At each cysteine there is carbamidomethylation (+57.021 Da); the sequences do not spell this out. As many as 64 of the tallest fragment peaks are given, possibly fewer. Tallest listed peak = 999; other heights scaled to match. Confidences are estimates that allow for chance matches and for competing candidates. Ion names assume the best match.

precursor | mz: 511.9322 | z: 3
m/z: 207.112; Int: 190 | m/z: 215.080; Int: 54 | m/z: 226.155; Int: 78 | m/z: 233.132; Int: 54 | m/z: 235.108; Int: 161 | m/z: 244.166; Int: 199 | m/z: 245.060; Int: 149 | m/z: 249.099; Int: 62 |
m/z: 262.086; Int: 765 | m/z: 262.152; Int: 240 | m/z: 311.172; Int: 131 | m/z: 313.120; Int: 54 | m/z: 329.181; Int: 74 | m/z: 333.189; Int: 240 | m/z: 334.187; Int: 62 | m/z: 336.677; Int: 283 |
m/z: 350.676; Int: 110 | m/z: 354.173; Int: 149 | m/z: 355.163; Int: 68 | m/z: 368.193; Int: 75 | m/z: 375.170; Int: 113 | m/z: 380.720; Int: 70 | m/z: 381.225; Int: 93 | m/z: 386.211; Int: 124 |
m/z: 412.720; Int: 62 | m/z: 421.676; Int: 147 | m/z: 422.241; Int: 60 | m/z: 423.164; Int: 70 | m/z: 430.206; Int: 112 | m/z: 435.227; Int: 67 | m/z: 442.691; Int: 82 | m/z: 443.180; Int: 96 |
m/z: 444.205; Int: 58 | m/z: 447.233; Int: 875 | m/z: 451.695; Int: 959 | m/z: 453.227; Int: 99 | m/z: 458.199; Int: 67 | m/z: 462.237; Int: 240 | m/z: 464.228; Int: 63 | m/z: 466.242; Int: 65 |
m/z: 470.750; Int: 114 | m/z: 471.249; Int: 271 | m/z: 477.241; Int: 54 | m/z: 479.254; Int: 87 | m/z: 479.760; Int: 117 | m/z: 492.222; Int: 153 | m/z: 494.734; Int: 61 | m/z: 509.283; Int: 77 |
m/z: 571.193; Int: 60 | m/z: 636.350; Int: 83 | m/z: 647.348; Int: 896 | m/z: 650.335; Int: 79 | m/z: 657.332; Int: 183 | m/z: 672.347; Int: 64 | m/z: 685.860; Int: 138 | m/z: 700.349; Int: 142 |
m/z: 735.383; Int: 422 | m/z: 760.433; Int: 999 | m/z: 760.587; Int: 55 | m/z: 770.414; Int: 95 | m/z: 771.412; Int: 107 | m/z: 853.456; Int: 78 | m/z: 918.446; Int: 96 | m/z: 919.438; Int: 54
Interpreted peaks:
- y2, 244.166
- y3, 381.225
- y4, 509.283
- y6, 735.383
- y6 2+, 368.193
- y10 2+, 650.335
- y11 2+, 685.860
- b2, 235.108
- b3, 435.227
- b5, 700.349
- b5 2+, 350.676
- y2-H2O, 226.155
- a2, 207.112
- a5, 672.347
Sequence: YAK(lac)QHVPEQHPK
Match probability: 0.75
Other possibilities: -
Measured neutral mass: 1532.775 Da

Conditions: The sample was prepared from Homo sapiens. Peptides were generated by digestion with trypsin. The instrument was Q Exactive HF, and the fragmentation method was HCD.